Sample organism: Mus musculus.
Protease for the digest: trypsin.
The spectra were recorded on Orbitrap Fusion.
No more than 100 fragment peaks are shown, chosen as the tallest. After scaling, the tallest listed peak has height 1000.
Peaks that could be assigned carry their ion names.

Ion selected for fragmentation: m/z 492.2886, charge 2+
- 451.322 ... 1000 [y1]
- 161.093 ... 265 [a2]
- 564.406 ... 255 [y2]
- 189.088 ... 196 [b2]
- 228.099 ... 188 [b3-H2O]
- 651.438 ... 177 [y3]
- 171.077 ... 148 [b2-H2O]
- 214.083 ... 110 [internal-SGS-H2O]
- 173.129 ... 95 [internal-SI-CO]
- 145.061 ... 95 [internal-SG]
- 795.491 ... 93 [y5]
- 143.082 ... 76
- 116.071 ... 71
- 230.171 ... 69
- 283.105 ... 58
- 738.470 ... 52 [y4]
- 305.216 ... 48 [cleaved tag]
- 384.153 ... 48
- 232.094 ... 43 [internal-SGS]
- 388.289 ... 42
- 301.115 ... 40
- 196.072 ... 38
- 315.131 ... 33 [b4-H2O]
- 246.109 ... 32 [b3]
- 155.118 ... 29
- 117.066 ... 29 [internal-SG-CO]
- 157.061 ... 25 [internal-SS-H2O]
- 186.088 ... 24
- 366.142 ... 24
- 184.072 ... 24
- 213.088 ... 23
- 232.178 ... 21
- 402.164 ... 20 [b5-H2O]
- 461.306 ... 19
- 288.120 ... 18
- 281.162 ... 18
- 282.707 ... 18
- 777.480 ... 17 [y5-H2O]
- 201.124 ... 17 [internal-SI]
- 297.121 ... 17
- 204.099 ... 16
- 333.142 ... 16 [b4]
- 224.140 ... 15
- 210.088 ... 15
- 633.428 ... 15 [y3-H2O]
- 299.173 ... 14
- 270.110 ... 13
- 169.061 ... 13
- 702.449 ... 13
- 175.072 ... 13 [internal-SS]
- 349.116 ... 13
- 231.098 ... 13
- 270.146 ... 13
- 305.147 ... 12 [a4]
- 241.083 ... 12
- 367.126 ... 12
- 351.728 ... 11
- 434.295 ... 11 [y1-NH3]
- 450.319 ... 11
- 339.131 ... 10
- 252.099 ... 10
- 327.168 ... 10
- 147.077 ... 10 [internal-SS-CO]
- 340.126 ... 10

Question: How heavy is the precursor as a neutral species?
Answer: 982.563 Da, where the mass equals 2 times (m/z − 1.00728).

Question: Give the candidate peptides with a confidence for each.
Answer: TSGSSIK[TMTpro]
Confidence: 98%

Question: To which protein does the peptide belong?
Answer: ATP synthase F(1) complex subunit epsilon, mitochondrial (Atp5f1e, P56382), residues 38 to 44.

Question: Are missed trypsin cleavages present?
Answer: No missed cleavages.